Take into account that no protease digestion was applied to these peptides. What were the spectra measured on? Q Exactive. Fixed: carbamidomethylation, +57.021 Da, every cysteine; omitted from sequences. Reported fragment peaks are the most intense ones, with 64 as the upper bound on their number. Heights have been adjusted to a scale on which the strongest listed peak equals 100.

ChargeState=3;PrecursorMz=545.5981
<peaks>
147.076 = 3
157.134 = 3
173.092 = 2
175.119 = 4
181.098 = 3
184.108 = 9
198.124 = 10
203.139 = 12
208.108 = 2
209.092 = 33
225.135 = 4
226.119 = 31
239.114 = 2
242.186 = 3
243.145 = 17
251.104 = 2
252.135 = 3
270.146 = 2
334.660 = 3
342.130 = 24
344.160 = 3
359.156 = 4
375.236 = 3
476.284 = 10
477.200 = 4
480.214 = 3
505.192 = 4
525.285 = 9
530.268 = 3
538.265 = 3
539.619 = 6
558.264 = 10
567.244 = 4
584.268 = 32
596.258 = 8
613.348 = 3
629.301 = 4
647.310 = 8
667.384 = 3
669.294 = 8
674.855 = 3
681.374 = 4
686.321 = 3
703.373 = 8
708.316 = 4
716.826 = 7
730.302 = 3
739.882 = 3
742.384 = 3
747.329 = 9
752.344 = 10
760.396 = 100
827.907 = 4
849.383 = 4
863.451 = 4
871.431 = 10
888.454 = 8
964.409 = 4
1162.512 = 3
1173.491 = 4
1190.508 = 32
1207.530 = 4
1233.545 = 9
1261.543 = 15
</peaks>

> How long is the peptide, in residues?
A total of 15 residues.

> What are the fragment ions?
203.139 y2 +AI | 703.373 y7 | 760.396 y8 +G | 888.454 y9 +Q | 243.145 b2 +NK | 584.268 b5 +PED | 747.329 b6 +Y | 716.826 b13^2+ | 752.344 b14^2+ +A | 742.384 y8-18 | 871.431 y9-17 | 225.135 b2-18 | 226.119 b2-17 | 567.244 b5-17 | 730.302 b6-17 | 708.316 b13-17^2+ | 342.130 internal-PED | 359.156 internal-TGEA | 505.192 internal-PEDY

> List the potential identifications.
NKPEDYQGGRTGEAI (very strong, 99%)